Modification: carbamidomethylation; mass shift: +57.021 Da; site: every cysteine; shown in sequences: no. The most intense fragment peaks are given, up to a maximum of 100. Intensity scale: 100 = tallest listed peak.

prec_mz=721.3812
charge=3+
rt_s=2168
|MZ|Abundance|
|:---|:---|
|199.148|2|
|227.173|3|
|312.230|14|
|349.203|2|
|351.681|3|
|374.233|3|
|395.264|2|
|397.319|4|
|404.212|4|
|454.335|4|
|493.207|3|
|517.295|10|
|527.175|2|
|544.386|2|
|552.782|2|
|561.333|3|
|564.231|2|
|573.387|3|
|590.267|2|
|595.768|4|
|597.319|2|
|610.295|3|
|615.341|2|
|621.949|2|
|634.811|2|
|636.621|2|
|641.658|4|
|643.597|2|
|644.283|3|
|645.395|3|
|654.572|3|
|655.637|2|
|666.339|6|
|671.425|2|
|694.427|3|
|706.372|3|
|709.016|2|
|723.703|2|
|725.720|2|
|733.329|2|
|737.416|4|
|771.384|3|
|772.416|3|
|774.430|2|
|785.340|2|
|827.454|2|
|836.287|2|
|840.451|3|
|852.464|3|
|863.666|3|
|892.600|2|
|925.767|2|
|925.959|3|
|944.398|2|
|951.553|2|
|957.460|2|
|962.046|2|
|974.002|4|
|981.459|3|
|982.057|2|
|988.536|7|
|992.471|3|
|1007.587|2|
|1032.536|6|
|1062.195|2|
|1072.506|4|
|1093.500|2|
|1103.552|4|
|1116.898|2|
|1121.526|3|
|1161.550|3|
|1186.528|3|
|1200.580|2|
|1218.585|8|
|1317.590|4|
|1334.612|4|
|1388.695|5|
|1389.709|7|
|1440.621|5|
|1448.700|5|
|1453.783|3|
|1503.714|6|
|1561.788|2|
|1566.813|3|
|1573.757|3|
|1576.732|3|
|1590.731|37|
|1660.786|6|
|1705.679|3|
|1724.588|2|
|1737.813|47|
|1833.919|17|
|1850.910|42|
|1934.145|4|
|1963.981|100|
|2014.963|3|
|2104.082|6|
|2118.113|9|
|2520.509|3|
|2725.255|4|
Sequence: VVLLFSDGLDDDVEKLEQK
Probability correct: 99%
Formula: C96H156N22O34 | Calculated mass: 2161.1154 Da | Explained intensity: 55% | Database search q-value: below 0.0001 | Protein: Collagen alpha-6(VI) chain (COL6A6, A6NMZ7) | Protein positions: 1298-1316 | Protein's organism: Homo sapiens | Neutral mass: 2161.122 Da
Peak identities: 199.15 b2, 312.23 b3, 404.21 y3, 517.30 y4, 645.40 y5, 666.34 y11²⁺, 774.43 b7, 925.96 y16²⁺, 974.00 y17-NH3²⁺, 988.54 y8, 1103.55 y9, 1200.58 y10-H2O, 1218.59 y10, 1388.70 b13, 1389.71 b13 M+1, 1503.71 y13, 1590.73 y14, 1737.81 y15, 1850.91 y16, 1963.98 y17

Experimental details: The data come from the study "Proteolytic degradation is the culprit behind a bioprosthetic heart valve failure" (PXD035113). The material is from Homo sapiens. Proteins were subjected to digestion with trypsin. Acquisition instrument: maXis.